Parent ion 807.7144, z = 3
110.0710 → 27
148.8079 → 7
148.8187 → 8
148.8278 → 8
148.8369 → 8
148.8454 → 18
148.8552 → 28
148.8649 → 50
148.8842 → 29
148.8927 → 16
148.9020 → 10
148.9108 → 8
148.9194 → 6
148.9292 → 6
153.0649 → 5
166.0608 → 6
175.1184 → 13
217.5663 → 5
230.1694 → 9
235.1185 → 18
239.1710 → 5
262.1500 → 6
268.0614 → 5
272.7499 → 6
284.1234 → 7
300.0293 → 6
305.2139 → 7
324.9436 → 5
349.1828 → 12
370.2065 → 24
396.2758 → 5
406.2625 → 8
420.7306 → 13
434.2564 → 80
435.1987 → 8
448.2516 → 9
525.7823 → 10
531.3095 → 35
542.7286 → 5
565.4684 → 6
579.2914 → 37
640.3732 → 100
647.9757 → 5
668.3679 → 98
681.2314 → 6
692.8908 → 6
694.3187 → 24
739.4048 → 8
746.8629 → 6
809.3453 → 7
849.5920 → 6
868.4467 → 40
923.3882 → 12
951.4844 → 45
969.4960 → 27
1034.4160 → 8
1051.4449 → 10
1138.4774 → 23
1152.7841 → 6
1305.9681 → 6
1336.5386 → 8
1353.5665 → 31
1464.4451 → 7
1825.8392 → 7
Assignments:
175.1184  y(1) +R
262.1500  y(2) +S
349.1828  y(3) +S
448.2516  y(4) +V
579.2914  y(5) +M
694.3187  y(6) +D
809.3453  y(7) +D
923.3882  y(8) +N
1051.4449  y(9) +Q
1138.4774  y(10) +S
1353.5665  y(12) +NT
434.2564  b(1) +[TMTpro]-E
531.3095  b(2) +P
668.3679  b(3) +H
739.4048  b(4) +A
370.2065  b(4)^2+
868.4467  b(5) +E
969.4960  b(6) +T
1034.4160  y(9)-17
1336.5386  y(12)-17
951.4844  b(6)-18
525.7823  b(7)-18^2+
406.2625  a(1)
640.3732  a(3)
235.1185  internal PH
435.1987  internal PHAE
110.0710  imm H
305.2139  intact tag
Top hit: [TMTpro]-EPHAETVNTSQNDDMVSSR [almost certain]
Formula: C91[13C]7H158N28[15N]2O39S
Intensity explained: 68%
Backbone bonds with an ion: 17 of 18
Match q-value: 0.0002
Protein match: Protein ELYS (Ahctf1, Q8CJF7)
Position in protein: 1716-1734
Species: Mus musculus
Measured neutral mass: 2420.121 Da
Order not fixed by the main ion series: N8-T9

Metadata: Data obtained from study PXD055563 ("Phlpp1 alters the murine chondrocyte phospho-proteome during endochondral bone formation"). Source organism: Mus musculus. The sample: material: chondrocytes; extract: total protein (unenriched); fraction: 05. The digest was prepared with trypsin. Instrument = Orbitrap Fusion Lumos.